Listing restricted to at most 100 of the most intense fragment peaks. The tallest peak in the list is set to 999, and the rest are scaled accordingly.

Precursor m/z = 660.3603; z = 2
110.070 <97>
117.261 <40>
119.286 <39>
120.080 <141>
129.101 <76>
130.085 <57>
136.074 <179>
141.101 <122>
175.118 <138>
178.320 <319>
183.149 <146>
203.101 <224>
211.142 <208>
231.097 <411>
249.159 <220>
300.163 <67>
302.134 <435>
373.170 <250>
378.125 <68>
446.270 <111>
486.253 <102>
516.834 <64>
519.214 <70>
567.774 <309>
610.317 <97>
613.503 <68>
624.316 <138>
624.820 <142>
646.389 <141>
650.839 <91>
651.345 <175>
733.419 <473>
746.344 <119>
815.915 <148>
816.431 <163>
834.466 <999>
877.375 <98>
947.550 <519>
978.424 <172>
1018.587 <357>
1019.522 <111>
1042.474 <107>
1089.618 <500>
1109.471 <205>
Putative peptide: TEAALTSSLSALR
Estimated confidence: almost certain
PTMs: none | Calculated monoisotopic mass: 1318.7092 Da | Error: -2.4 ppm | Cleavages seen: 8 of 12 | Residues whose order the peaks leave open: T1-E2, S8-L9, S10-L12
Identified fragments:
mz,ion
175.12,y1
203.10,a2
231.10,b2
302.13,b3
373.17,b4
446.27,y4
486.25,b5
646.39,y6
733.42,y7
834.47,y8
947.55,y9
1018.59,y10
1089.62,y11

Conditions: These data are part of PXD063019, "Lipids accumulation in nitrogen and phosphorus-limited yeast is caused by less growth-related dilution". Species in the dataset: Yarrowia lipolytica and Rhodotorula toruloides. The sample: strain: IFO0880; material: cells; method: label-free data-dependent acquisition, Orbitrap Fusion Lumos. Proteolysis: trypsin. Fragmented by HCD.